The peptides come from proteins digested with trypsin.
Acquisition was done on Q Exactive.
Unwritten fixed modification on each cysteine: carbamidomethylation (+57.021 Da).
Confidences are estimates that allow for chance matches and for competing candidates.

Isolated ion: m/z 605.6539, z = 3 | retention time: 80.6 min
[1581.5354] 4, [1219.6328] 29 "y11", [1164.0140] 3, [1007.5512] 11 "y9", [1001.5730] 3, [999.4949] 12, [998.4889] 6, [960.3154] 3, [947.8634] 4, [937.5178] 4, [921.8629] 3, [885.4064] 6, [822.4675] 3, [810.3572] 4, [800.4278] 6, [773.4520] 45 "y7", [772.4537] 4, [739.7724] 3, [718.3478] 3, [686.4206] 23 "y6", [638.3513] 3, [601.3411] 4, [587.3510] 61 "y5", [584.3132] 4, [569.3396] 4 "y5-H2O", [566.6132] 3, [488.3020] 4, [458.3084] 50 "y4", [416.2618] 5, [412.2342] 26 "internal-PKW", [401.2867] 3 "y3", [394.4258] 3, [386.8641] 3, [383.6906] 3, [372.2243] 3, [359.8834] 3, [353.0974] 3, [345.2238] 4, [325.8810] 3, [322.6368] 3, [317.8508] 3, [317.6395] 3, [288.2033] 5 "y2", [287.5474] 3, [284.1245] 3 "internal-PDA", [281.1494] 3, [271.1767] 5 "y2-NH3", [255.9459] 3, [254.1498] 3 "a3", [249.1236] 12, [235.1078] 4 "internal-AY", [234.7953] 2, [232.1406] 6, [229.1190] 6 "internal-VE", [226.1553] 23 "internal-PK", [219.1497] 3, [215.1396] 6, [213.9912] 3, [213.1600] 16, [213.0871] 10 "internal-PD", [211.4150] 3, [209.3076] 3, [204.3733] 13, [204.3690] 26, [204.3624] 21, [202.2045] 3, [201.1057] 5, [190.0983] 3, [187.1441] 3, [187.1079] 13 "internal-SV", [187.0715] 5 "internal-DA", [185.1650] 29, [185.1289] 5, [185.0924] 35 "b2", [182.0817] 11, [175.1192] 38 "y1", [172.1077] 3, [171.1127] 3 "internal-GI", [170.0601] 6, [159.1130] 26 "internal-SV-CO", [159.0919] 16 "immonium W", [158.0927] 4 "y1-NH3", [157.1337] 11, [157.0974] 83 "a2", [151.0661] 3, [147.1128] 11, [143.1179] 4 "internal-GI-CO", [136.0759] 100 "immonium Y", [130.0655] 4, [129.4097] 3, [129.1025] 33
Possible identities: {"SPPKWPDAYSVEGILR": "99%"}
Modified residues: none
Error: +2.0 ppm
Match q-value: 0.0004
Stretches of unproven order: S1-P2, P3-W5, P6-D7, A8-Y9